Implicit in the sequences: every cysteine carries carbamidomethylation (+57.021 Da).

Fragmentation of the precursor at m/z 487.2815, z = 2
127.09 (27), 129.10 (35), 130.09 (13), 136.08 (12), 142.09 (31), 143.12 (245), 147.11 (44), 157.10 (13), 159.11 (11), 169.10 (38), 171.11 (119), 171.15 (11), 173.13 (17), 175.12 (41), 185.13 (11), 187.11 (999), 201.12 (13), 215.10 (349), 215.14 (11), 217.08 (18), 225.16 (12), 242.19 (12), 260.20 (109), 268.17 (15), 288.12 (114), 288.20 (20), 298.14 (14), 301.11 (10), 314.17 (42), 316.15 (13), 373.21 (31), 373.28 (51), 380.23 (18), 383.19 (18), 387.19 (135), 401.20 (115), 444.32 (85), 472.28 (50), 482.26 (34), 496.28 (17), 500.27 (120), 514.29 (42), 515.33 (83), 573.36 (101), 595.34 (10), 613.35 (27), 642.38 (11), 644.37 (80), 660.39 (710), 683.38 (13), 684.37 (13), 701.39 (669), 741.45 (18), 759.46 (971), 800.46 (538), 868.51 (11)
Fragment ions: 147.11 = y(1) +K, 260.20 = y(2) +L, 373.28 = y(3) +I, 444.32 = y(4) +A, 573.36 = y(5) +E, 660.39 = y(6) +S, 759.46 = y(7) +V, 380.23 = y(7)^2, 215.10 = b(2) +DV, 314.17 = b(3) +V, 401.20 = b(4) +S, 129.10 = y(1)-H2O, 130.09 = y(1)-NH3, 242.19 = y(2)-H2O, 642.38 = y(6)-H2O, 741.45 = y(7)-H2O, 383.19 = b(4)-H2O, 187.11 = a(2), 373.21 = a(4), 185.13 = internal AI, 217.08 = internal SE, 288.12 = internal SEA, 298.14 = internal VSE-H2O, 316.15 = internal VSE, 387.19 = internal VSEA
ID: DVVSEAILK
How sure: almost certain, 99%
Elemental formula: C43H76N10O15 | Theoretical neutral mass: 972.5492 Da | Bond coverage: 7 of 8 | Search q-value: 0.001 | Neutral mass: 972.548 Da | Residues whose order the peaks leave open: D1-V2

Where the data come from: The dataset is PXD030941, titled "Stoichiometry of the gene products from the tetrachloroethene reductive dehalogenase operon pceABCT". Digest: trypsin. Which instrument? Orbitrap Exploris 480.